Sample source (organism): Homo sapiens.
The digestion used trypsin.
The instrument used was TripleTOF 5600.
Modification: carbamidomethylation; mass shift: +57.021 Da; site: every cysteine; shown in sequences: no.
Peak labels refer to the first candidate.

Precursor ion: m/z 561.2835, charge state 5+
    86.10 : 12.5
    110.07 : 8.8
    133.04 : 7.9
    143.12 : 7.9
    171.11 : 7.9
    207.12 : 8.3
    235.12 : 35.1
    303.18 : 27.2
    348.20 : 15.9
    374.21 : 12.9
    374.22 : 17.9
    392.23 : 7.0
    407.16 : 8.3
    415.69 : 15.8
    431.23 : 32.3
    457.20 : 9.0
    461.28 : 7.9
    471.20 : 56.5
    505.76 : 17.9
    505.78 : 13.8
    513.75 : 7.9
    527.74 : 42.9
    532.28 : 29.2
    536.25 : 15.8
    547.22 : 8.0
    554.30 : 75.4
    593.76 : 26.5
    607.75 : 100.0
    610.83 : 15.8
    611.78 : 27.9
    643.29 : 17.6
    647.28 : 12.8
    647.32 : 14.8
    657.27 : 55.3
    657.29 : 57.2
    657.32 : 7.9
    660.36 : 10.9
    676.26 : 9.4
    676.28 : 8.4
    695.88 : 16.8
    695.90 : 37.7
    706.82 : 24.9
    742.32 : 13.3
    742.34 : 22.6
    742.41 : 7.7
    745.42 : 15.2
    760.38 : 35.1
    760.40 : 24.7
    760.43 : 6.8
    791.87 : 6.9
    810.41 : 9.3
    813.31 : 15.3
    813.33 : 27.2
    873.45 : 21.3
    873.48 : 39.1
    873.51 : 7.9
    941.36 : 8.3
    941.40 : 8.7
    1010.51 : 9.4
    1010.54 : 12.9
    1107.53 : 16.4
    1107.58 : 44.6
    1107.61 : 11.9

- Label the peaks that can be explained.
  {"y_3 +AGR": 303.18, "y_4 +A": 374.22, "y_5 +G": 431.23, "y_6 +T": 532.28, "y_7 +D": 647.32, "y_8 +L": 760.40, "y_9 +I": 873.48, "y_10 +H": 1010.54, "y_10 2+": 505.76, "y_11 +P": 1107.58, "y_11 2+": 554.30, "y_12 2+ +L": 610.83, "y_13 2+ +V": 660.36, "y_14 2+ +A": 695.90, "y_15 2+ +V": 745.42, "b_4": 547.22, "b_5 +E": 676.28, "b_6 +H": 813.33, "b_6 2+": 407.16, "b_7 +Q": 941.40, "b_7 2+": 471.20, "b_8 2+ +L": 527.74, "b_9 2+ +C": 607.75, "b_10 2+ +V": 657.29, "b_11 2+ +V": 706.82, "b_12 2+ +A": 742.34, "b_13 2+ +V": 791.87, "b_21 3+": 810.41, "int VA-CO": 143.12, "int VA": 171.11, "int PH-CO": 207.12, "int PH": 235.12, "int LPH": 348.20, "immonium L/I": 86.10, "immonium H": 110.07, "immonium C(cam)": 133.04}

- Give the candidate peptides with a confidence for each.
  RTCEEHQLCVVAVLPHILDTGAAGR - almost certain

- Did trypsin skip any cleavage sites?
  Missed sites: 1, after R1.

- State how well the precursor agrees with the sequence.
  Calc. m/z 561.2886, error -9.0 ppm.

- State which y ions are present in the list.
  y3, y4, y5, y6, y7, y8, y9, y10, y11, y12, y13, y14 and y15.

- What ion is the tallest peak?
  You are looking at b_9 2+ at m/z 607.75, which corresponds to the first 9 residues (RTCEEHQLC), charge 2+.